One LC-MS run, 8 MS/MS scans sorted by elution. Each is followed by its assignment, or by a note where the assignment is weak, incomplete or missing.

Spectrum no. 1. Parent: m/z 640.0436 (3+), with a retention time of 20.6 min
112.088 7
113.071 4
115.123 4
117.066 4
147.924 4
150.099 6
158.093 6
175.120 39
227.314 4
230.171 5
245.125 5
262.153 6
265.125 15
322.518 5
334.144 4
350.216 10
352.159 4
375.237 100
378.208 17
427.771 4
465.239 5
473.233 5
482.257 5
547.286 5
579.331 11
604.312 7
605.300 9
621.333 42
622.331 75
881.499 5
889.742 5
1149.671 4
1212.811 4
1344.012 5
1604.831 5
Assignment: none found

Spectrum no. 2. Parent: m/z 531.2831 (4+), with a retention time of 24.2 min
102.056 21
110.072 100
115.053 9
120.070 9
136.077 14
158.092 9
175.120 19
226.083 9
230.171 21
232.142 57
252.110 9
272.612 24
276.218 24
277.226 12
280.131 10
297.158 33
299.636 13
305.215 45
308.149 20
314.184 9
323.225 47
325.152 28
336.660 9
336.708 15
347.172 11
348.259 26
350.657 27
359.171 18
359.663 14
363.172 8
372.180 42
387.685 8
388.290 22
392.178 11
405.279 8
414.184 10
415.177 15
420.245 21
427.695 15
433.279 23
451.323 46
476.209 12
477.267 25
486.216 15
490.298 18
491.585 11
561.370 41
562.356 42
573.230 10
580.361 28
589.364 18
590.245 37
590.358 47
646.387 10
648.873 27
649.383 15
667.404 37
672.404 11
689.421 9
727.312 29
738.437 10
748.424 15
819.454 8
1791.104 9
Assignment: [+304.2071]-DGRVTTDIISVANEDGR
Confidence: 0.85
Alternatives: something unlisted (prob. 0.15)
Calculated mass: 2121.0987 Da
Bonds covered: 6 of 16
Annotation: 102.056 immonium E; 158.092 y1-NH3; 175.120 y1; 232.142 y2; 305.215 cleaved tag; 347.172 y3; 420.245 b1; 476.209 y4; 477.267 b2; 573.230 y5-NH3

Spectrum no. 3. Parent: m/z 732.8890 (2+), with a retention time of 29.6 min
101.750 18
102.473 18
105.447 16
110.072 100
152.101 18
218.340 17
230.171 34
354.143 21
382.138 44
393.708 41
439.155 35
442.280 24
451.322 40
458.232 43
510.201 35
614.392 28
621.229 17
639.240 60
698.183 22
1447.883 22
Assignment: none found

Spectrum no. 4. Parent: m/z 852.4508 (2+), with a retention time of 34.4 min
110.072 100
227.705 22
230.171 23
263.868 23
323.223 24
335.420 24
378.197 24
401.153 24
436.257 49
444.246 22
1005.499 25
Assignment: unidentified

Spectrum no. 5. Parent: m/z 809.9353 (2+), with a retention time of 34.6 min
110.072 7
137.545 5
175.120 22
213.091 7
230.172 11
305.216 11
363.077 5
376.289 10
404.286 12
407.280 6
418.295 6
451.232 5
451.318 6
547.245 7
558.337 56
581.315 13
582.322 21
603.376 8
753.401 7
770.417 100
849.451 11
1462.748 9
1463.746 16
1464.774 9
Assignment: [+304.2071]-VQAMDPDVGINR
Confidence: 0.80
Alternatives: something unlisted (prob. 0.20)
Annotation: 175.120 y1; 305.216 cleaved tag; 376.289 a1; 404.286 b1; 558.337 y5; 603.376 b3; 770.417 y7; 849.451 b5

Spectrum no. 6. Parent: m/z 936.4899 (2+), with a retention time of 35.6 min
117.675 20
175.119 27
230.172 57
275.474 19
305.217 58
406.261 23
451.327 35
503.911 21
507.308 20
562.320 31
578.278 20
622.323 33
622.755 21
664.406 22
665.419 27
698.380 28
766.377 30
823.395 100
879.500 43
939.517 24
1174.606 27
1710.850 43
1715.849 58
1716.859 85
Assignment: [+304.2071]-TYELQNQLAAC[+57.0215]TR
Confidence: 0.85
Alternatives: something unlisted (prob. 0.15)
Calculated mass: 1870.9532 Da
Bonds covered: 5 of 12
Annotation: 175.119 y1; 305.217 cleaved tag; 406.261 b1; 578.278 y5; 698.380 b3; 939.517 b5; 1174.606 y10

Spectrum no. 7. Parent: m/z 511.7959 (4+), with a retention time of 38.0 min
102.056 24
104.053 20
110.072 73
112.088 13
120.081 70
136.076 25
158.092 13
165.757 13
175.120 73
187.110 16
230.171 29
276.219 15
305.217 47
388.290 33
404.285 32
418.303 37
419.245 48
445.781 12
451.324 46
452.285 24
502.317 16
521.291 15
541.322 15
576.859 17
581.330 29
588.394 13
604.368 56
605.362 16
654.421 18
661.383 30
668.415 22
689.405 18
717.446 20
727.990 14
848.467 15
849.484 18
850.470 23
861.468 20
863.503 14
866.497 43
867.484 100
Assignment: no peptide assigned

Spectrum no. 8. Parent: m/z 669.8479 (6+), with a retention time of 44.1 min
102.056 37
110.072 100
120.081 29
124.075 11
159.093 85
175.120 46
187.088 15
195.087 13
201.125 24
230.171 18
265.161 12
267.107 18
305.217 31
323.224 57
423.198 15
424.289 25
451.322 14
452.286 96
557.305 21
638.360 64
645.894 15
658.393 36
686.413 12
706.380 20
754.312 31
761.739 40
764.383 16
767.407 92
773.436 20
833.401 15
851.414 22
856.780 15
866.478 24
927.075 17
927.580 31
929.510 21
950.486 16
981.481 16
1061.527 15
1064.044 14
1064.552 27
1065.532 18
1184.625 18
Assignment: no peptide assigned

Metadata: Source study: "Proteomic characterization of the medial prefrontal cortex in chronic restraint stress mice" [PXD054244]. The biological source of the sample is Mus musculus. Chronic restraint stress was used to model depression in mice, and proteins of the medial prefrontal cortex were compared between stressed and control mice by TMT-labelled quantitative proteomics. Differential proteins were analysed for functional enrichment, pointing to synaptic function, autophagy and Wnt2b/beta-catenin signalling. Recorded for this sample: material: medial prefrontal cortex. Protein cleavage by trypsin. Analysis was carried out on Orbitrap Fusion Lumos.